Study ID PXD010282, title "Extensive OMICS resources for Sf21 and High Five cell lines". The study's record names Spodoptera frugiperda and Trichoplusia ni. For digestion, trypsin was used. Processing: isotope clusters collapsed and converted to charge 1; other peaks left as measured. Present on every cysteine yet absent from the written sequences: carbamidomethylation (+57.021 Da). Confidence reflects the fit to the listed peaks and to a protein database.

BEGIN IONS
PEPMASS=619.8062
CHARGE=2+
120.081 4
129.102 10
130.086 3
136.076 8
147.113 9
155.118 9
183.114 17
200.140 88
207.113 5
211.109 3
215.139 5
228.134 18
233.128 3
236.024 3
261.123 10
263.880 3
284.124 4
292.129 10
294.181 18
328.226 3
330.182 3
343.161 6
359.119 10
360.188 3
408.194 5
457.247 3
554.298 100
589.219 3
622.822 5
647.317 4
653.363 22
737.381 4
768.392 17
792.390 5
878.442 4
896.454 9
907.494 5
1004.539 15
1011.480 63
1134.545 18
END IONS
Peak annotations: 120.081 (immonium F), 129.102 (y1-18), 130.086 (y1-17), 136.076 (immonium Y), 147.113 (y1), 200.140 (a2), 211.109 (b2-17), 228.134 (b2), 233.128 (internal PY-28), 261.123 (internal PY), 294.181 (y2), 343.161 (b3), 359.119 (internal DQD), 408.194 (internal PYF), 457.247 (y3), 554.298 (y4), 653.363 (y5), 768.392 (y6), 878.442 (y7-18), 896.454 (y7), 1011.480 (y8)
Best hit: NLDQDVPYFK, probability 0.99
Elemental formula: C57H83N13O18 | Protein's organism: Trichoplusia ni | Residues the ladder does not order: N1-L2